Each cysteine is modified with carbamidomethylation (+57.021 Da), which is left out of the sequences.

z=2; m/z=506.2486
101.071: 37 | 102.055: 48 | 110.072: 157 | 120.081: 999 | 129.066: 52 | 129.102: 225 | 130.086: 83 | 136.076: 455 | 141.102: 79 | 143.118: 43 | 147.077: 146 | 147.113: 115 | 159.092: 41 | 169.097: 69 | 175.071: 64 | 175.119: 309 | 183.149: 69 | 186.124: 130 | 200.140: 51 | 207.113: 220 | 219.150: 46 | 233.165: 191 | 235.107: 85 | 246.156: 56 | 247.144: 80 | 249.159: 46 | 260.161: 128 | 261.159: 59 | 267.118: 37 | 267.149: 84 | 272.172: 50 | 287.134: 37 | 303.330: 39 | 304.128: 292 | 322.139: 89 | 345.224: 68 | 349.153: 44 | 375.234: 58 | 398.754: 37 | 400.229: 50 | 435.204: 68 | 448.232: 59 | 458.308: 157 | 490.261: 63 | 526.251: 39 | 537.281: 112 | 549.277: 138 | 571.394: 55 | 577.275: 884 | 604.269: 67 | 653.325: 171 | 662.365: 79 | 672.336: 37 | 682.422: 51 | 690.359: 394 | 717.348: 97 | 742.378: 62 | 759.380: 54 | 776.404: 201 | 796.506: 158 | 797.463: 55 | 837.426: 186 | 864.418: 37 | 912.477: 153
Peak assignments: y1 at 175.119, y3 at 435.204, y5 at 577.275, y6 at 690.359, y7 at 837.426, b2 at 175.071, b3 at 322.139, y2-NH3 at 287.134, b3-H2O at 304.128, a2 at 147.077, SF-CO internal at 207.113, FI-CO internal at 233.165, SF internal at 235.107, FI internal at 261.159, immonium E at 102.055, immonium F at 120.081
ID: SSFIAAMER [0.99]
Modified residues: none
Formula: C43H70N12O14S
Precursor error: -2.8 ppm
Share of listed intensity explained: 49%
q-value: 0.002
Specificity: one end was not made by the enzyme

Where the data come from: The protease here was trypsin. Fragmentation was done with HCD.